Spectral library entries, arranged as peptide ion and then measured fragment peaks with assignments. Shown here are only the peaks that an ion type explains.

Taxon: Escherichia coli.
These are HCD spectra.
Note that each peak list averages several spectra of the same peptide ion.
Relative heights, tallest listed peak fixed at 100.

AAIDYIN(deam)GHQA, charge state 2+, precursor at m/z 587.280
```
84.045;4.19 [imm. Q-NH3]
86.097;100.00 [imm. L/I]
101.071;4.62 [imm. Q]
110.072;11.07 [imm. H]
115.087;19.42 [a2]
136.076;16.87 [imm. Y]
143.081;21.80 [b2]
157.133;8.69 [int(AI-CO)]
185.128;5.76 [int(AI)]
195.088;3.04 [int(GH)]
200.103;3.77 [y2-H2O]
201.087;4.45 [y2-NH3]
218.114;4.27 [y2]
251.102;3.06 [int(DY-CO)]
256.165;7.34 [b3]
266.125;3.32 [int(HQ)]
279.097;3.49 [int(DY)]
300.155;7.68 [int(AID)]
310.114;8.87 [int(N(deam)GH)]
355.171;9.33 [y3]
371.192;7.41 [b4]
412.193;8.18 [y4]
423.198;3.89 [int(IN(deam)GH)]
438.173;9.28 [int(N(deam)GHQ)]
463.219;2.33 [int(AIDY)]
506.261;2.58 [a5]
510.194;4.35 [y5-NH3]
527.221;32.35 [y5]
534.256;3.25 [b5]
640.304;17.09 [y6]
803.367;13.31 [y7]
900.383;3.09 [y8-H2O]
901.372;3.23 [y8-NH3]
918.394;19.54 [y8]
1031.478;3.26 [y9]
```
Chance of being right: 99%

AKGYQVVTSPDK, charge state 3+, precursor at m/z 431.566
```
101.071;7.01 [imm. Q]
120.081;27.62 [b3-H2O^2]
129.102;100.00 [y1-H2O]
130.086;30.00 [y1-NH3]
136.076;23.00 [imm. Y]
147.113;34.55 [y1]
200.141;8.41 [b2]
359.193;34.64 [y3]
446.222;9.39 [y4]
547.274;29.00 [y5]
646.336;25.83 [y6]
647.346;42.43 [b6]
```
Chance of being right: 99%